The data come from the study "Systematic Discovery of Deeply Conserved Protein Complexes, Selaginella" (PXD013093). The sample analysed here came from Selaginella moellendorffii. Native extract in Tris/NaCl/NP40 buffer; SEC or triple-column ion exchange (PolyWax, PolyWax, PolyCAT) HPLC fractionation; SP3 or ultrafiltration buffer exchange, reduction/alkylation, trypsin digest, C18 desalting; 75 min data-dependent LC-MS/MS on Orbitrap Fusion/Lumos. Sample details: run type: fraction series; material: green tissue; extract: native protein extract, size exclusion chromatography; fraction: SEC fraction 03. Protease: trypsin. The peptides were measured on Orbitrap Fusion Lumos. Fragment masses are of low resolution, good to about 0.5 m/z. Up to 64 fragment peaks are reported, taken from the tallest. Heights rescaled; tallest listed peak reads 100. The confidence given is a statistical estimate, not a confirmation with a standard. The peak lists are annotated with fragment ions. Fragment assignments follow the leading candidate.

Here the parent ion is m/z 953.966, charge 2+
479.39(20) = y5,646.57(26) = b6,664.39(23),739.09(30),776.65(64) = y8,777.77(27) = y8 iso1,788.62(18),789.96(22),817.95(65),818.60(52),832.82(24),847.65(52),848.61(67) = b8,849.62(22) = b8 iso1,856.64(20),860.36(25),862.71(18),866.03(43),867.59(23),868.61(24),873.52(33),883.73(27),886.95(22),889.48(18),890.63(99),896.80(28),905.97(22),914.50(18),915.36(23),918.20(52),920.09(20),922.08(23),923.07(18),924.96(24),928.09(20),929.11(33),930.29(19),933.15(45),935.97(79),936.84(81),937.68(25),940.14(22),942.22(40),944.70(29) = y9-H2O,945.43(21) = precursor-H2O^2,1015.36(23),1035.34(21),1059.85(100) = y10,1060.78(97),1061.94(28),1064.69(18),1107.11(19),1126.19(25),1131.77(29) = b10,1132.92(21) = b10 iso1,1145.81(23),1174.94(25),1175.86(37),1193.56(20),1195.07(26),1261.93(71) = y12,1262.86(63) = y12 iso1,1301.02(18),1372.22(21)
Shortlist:
1) GQVDFVSDPWPSISSSAK: very likely
Formula: C85H127N21O29 | Theoretical neutral mass: 1905.9109 Da | Intensity explained: 26% | Bond coverage: 4 of 17 | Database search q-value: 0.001 | Residues whose order the peaks leave open: G1-V6, S7-D8, P9-W10, P11-I13, S14-K18